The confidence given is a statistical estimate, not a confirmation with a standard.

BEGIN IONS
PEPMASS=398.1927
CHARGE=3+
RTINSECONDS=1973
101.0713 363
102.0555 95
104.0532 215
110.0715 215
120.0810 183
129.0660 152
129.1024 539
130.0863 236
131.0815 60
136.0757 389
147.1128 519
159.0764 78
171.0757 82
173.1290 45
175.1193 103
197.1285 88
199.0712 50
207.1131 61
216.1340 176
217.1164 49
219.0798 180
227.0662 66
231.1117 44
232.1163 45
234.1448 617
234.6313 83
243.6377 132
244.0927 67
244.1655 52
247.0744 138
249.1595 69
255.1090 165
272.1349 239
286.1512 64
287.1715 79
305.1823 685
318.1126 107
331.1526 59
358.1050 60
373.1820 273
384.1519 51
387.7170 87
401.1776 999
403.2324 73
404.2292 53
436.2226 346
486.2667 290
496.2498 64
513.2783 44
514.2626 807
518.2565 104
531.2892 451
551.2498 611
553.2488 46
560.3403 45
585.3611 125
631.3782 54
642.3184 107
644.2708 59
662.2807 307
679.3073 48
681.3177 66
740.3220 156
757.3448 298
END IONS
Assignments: 147.1128 is y1, 436.2226 is y4, 551.2498 is y5, 679.3073 is y6, 272.1349 is b2, 401.1776 is b3, 514.2626 is b4, 642.3184 is b5, 757.3448 is b6, 129.1024 is y1-H2O, 130.0863 is y1-NH3, 662.2807 is y6-NH3, 331.1526 is y6-H2O++, 255.1090 is b2-NH3, 384.1519 is b3-NH3, 496.2498 is b4-H2O, 740.3220 is b6-NH3, 373.1820 is a3, 486.2667 is a4, 219.0798 is M(ox)A internal, 244.0927 is QD internal, 286.1512 is RE internal, 101.0713 is imm(Q), 102.0555 is imm(E), 104.0532 is imm(M)
First choice: DRELQDM(ox)AAK
Certainty: 99%
Next best: none found
PTMs: oxidation on M7; Calculated monoisotopic mass: 1191.5554 Da; Error: +0.7 ppm; Observed mass: 1191.556 Da; Order not shown by the fragments: D1-R2, M7-A9

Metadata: Proteins were subjected to digestion with trypsin. Fragmentation by HCD; spectra measured on Q Exactive HF.